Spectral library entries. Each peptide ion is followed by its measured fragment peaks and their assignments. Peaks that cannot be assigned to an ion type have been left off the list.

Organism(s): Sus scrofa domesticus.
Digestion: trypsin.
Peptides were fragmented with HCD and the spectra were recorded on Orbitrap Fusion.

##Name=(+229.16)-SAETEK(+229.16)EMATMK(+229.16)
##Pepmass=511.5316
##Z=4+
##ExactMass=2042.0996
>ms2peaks
102.05(187) <immonium E>;104.05(126) <immonium M>;230.17(999) <cleaved tag>;317.20(102) <b1>;376.28(929) <y1>;388.24(225) <b2>;487.31(186) <int(EK(+229.16))>;489.29(55) <a3>
507.32(468) <y2>;517.28(377) <b3>;543.81(69) <b6-H2O++>;552.82(534) <b6++>;600.32(124) <b4-H2O>;608.36(344) <y3>;617.34(979) <b7++>;661.39(137) <y4-H2O>
679.40(220) <y4>;682.86(243) <b8++>;718.38(94) <b9++>;747.37(97) <b5>;759.90(55) <b10-H2O++>
Match confidence: 99%

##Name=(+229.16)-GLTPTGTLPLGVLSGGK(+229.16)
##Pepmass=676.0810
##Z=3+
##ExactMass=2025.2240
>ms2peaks
183.15(470) <int(LP-CO)>;211.14(150) <int(LP)>;230.17(999) <cleaved tag>;268.17(476) <int(PLG)>;367.23(191) <int(PLGV)>;376.28(712) <y1>;433.30(340) <y2>;490.32(685) <y3>
501.32(515) <b3>;577.35(982) <y4>;690.43(513) <y5>;699.42(132) <b5>;706.43(154) <y13-NH3++>;756.44(161) <b6>;829.50(193) <y7-NH3>;839.48(402) <b7-H2O>
846.52(197) <y7>;857.49(734) <b7>;942.58(177) <y8-NH3>;952.56(156) <b8-H2O>;970.57(710) <b8>;1056.66(157) <y9>
Match confidence: 99%

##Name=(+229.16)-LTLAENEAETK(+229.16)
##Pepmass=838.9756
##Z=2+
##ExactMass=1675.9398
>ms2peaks
230.17(999) <cleaved tag>;315.26(144) <a1>;343.25(244) <b1>;376.28(226) <y1>;444.30(218) <b2>;477.32(232) <y2>;557.39(171) <b3>;606.37(88) <y3>
628.42(144) <b4>;677.40(128) <y4>;757.47(146) <b5>;806.45(77) <y5>;829.97(75) <precursor-H2O++>;830.47(127) <precursor-NH3++>;920.49(112) <y6>;1000.55(120) <b7>
1049.53(124) <y7>;1120.57(140) <y8>;1200.63(73) <b9>;1233.65(69) <y9>;1334.70(90) <y10>
Match confidence: 99%